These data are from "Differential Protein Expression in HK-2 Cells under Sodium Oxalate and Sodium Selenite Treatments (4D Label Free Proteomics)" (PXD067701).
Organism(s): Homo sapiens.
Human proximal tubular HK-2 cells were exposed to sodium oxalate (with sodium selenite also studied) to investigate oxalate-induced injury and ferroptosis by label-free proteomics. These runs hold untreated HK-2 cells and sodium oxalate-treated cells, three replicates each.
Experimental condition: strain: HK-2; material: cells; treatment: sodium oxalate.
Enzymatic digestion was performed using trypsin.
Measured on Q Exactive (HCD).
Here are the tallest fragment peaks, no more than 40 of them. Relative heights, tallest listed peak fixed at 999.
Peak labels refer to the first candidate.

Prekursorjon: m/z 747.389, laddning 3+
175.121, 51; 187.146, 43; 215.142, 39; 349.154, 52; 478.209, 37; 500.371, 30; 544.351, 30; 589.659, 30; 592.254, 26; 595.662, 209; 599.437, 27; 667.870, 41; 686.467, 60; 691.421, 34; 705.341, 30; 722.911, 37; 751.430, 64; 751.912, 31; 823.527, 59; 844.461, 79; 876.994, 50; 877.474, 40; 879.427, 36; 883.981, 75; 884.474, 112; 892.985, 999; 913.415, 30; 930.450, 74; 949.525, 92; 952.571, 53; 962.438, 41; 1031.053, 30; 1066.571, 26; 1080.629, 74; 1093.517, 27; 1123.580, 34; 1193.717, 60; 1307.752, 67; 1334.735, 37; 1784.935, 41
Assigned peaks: 175.12 y1
Plausible peptides: {"AAAAAAEAGDIPIYIC[Carbamidomethyl]HQELR": "about even", "QQDAPKPTPAAC[Carbamidomethyl]RC[Carbamidomethyl]SGLARR": "less likely"}
Precursor neutral mass: 2239.145 Da